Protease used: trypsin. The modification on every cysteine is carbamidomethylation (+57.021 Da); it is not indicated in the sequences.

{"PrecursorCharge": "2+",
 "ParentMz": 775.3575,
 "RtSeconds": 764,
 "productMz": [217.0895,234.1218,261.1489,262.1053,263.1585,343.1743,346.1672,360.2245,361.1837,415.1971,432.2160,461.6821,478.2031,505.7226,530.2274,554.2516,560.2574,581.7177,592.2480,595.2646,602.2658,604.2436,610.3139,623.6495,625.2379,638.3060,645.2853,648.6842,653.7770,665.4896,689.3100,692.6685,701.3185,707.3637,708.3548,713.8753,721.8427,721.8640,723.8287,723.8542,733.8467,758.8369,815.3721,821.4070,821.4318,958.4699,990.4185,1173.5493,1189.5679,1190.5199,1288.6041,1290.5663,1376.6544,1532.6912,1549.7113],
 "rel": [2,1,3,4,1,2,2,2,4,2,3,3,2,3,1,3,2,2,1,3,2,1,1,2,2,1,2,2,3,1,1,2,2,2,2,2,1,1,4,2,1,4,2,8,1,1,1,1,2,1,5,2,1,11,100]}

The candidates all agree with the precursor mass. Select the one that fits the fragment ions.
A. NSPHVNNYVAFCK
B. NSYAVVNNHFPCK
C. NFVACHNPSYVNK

NFVACHNPSYVNK, option C. The b and y ions that match come to 0 for A, 0 for B and 12 for C.

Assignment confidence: secure
Fragment assignments: 261.1489 -> y2 | 360.2245 -> y3 | 610.3139 -> y5 | 707.3637 -> y6 | 821.4070 -> y7 | 958.4699 -> y8 | 595.2646 -> y10(2+) | 1288.6041 -> y11 | 361.1837 -> b3 | 432.2160 -> b4 | 592.2480 -> b5 | 1190.5199 -> b10 | 645.2853 -> b11(2+) | 343.1743 -> b3-18 | 415.1971 -> b4-17 | 234.1218 -> a2 | 1549.7113 -> precursor